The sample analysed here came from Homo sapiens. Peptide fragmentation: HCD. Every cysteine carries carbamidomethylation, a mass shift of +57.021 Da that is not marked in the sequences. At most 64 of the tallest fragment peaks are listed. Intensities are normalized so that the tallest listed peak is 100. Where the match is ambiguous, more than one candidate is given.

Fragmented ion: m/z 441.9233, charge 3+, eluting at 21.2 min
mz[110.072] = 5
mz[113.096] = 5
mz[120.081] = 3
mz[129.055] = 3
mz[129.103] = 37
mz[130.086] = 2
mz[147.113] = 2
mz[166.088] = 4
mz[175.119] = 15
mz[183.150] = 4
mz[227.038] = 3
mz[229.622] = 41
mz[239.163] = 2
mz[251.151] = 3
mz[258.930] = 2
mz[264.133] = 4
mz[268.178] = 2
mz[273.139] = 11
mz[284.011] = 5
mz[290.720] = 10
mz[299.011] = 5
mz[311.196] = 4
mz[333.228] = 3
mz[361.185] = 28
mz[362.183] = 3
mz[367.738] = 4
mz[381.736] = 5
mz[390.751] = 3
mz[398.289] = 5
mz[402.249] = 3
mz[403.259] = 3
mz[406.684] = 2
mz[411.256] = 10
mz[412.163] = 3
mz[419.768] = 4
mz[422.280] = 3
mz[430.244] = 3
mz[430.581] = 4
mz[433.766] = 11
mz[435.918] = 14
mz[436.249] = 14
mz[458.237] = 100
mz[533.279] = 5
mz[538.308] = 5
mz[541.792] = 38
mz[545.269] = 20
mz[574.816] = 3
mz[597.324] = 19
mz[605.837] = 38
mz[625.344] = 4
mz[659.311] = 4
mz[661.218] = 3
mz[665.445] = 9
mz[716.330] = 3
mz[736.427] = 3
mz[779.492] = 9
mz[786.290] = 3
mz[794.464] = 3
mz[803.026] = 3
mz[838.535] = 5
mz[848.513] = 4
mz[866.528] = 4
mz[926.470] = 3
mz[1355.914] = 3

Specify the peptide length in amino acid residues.
Residue count: 12.

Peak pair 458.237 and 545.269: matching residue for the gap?
The spacing comes out at 87.032. That corresponds to serine (S), residue mass 87.032.

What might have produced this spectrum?
LKRPLGNSPGER, 99%

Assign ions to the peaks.
y4 = 458.237, y4(2+) = 229.622, y11(2+) = 605.837, y10(2+) = 541.792, y3 = 361.185, y5 = 545.269, y11-NH3(2+) = 597.324, y1 = 175.119, prec-NH3(3+) = 436.249, prec-H2O(3+) = 435.918, y5(2+) = 273.139, b8(2+) = 433.766, b7 = 779.492, b6 = 665.445, b7-NH3(2+) = 381.736, y10-NH3(2+) = 533.279, b3 = 398.289, y5-H2O(2+) = 264.133, b8-H2O = 848.513, b8 = 866.528, y6 = 659.311, y9 = 926.470, y7 = 716.330, b6(2+) = 333.228

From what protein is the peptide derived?
Zinc finger protein 3 (ZNF3, P17036), residues 136 to 147.

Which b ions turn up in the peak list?
b3, b6, b7 and b8.

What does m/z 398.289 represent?
The peak at m/z 398.289 belongs to b3, i.e. the first 3 residues (LKR), charge 1+.